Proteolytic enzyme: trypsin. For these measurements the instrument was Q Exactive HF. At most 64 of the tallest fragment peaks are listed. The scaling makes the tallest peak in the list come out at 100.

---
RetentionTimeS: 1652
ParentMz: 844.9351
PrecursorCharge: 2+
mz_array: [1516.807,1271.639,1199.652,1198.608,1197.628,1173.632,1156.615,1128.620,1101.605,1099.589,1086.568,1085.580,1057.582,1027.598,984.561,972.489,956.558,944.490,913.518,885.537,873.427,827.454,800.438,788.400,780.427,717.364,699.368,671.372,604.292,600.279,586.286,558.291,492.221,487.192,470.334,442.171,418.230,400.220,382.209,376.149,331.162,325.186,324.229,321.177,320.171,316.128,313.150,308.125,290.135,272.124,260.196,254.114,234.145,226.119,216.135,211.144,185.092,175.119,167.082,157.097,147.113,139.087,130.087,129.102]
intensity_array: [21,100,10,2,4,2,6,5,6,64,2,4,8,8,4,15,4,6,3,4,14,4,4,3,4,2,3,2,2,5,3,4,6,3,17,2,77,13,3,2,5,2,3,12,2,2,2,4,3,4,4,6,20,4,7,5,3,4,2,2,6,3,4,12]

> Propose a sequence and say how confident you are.
[+57.0215]-DYRPQVGVIADPSSK 0.85; another sequence or form 0.15

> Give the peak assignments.
147.113: y1
234.145: y2
321.177: y3
418.230: y4
604.292: y6
1516.807: y14
492.221: b3
873.427: b7
972.489: b8
1085.580: b9
1156.615: b10
1271.639: b11
129.102: y1-H2O
130.087: y1-NH3
216.135: y2-H2O
400.220: y4-H2O
586.286: y6-H2O
699.368: y7-H2O
308.125: a2
944.490: a8
1057.582: a9
1128.620: a10
157.097: internal-VG
167.082: internal-PS-H2O
185.092: internal-PS
226.119: internal-PQ
254.114: internal-PSS-H2O
272.124: internal-PSS
320.171: internal-YR
325.186: internal-PQV
382.209: internal-PQVG

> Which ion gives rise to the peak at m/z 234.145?
Identity of m/z 234.145: y2 - the last 2 residues (SK), charge 1+.

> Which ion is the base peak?
The peak at m/z 1271.639 comes from b11, that is, the first 11 residues (DYRPQVGVIAD), charge 1+.

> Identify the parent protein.
Collagen alpha-1(XII) chain (Col12a1, Q60847), residues 2605 to 2619.

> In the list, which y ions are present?
y1, y2, y3, y4, y6 and y14.